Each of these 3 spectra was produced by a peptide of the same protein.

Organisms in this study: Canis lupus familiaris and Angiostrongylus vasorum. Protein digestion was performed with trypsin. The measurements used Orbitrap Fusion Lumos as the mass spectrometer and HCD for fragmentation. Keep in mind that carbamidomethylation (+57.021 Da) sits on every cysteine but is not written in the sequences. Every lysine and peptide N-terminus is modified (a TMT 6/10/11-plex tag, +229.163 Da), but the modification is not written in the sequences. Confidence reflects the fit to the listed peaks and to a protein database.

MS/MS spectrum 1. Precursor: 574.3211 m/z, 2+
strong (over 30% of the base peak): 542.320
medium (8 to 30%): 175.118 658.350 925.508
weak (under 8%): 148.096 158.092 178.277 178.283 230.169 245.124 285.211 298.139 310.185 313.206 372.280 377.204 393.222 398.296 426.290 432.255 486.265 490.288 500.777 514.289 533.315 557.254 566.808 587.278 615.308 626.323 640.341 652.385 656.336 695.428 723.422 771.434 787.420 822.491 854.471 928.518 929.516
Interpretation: M[Oxidation]IPEAVSR
Confidence: 99%
Competing matches: none close
Identified fragments: 158.092 y1-17, 175.118 y1, 230.169 whole tag, 245.124 y2-17, 377.204 b1, 426.290 b2-64, 432.255 y4, 490.288 b2, 542.320 prec-64^2, 640.341 y6-18, 652.385 b4-64, 658.350 y6, 723.422 b5-64, 771.434 y7, 787.420 b5, 822.491 b6-64

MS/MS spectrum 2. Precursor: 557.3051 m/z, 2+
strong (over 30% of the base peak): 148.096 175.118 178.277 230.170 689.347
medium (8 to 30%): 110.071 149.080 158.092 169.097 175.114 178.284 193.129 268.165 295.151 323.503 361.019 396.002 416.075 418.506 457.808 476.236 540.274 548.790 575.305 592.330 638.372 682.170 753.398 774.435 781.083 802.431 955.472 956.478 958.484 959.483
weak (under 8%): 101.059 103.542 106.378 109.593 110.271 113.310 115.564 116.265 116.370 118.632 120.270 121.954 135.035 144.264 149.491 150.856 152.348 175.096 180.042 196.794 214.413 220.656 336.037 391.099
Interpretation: MDVNLHR
Confidence: 99%
Competing matches: none close
Identified fragments: 110.071 imm(H), 158.092 y1-17, 175.118 y1, 230.170 whole tag, 295.151 y2-17, 476.236 b2, 548.790 prec-17^2, 575.305 b3, 638.372 y5, 689.347 b4, 753.398 y6, 774.435 a5, 802.431 b5

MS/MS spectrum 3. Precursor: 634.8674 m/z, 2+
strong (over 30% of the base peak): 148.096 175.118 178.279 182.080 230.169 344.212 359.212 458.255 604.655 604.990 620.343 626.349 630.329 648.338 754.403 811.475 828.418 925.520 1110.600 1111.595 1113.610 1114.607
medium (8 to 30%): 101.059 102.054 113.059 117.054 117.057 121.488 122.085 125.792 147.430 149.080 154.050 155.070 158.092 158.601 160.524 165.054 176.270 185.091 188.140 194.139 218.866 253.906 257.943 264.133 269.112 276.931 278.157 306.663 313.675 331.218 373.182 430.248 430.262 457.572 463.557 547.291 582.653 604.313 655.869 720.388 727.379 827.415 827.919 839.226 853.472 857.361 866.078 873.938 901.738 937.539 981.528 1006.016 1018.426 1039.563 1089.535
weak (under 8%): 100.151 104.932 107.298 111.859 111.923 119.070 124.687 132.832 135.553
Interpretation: NNPAQVQLR
Confidence: 99%
Competing matches: none close
Identified fragments: 158.092 y1-17, 175.118 y1, 230.169 whole tag, 344.212 b1, 430.262 a2, 458.255 b2, 626.349 b4, 754.403 b5, 811.475 y7, 853.472 b6, 925.520 y8, 981.528 b7

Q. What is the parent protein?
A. Clusterin (CLU, P25473, Canis lupus).

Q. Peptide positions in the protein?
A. MDVNLHR (257-263), NNPAQVQLR (312-320), MIPEAVSR (414-421).

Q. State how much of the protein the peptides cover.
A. 5% of the protein: 24 of 445 residues.